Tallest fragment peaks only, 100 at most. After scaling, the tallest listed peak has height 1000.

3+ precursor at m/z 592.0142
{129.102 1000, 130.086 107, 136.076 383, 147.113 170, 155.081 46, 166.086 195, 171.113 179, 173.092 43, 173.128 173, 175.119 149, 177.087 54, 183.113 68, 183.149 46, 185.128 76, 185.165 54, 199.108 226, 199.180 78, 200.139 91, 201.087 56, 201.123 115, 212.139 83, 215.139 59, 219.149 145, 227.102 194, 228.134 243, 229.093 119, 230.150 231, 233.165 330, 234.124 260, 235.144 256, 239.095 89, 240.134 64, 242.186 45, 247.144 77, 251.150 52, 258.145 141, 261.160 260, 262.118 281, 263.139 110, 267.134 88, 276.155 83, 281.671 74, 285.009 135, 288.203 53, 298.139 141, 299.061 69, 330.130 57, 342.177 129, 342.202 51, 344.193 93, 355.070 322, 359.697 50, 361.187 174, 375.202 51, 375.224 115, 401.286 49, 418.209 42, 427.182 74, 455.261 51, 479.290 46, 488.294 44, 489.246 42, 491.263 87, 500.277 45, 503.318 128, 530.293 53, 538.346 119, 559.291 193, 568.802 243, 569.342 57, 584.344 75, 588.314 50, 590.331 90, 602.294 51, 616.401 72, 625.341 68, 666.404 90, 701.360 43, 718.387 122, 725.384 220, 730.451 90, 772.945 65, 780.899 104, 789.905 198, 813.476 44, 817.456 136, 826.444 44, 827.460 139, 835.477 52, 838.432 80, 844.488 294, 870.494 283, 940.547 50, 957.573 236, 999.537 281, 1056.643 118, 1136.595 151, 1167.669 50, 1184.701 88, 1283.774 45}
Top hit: TKNFVQVLNNLKVEK
Confidence: very high
Modifications: none | Precursor mass error: +3.3 ppm | Cleavages seen: 13 of 14 | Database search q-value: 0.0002 | Source protein: Large ribosomal subunit protein uL4 (rplD, C7GD04) | Measured neutral mass: 1773.021 Da | Residues the ladder does not order: T1-K2
Fragment ions:
y1-H2O 129.102
y7 844.488
y8 957.573
b2 230.150
int(NFV) 361.187
y1 147.113
y2-H2O 258.145
y7-NH3 827.460
b7 817.456
int(LNN) 342.177
y4 503.318
b6 718.387
y9 1056.643
y3 375.224
y1-NH3 130.086
b3 344.193
b5 590.331
y6 730.451
y10 1184.701
b4 491.263
y2 276.155
b2-H2O 212.139
y10-NH3^2+ 584.344
y5 616.401
y13^2+ 772.945
int(QVLN) 455.261
int(FVQ) 375.202
y10-NH3 1167.669
b6^2+ 359.697
y8-NH3 940.547
y8^2+ 479.290
y11 1283.774
b6-NH3 701.360
int(NFVQ) 489.246

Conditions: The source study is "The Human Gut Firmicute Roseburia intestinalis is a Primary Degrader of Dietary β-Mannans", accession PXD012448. Organism(s): Roseburia intestinalis L1-82. Mid-exponential cultures; bead-beating lysis, TCA precipitation, SDS-PAGE cut into five slices, in-gel tryptic digestion, C18 ZipTip desalting; nanoLC-MS/MS on Q Exactive; MaxQuant label-free quantification. Digestion protease: trypsin. Fragmentation: HCD; instrument: Q Exactive.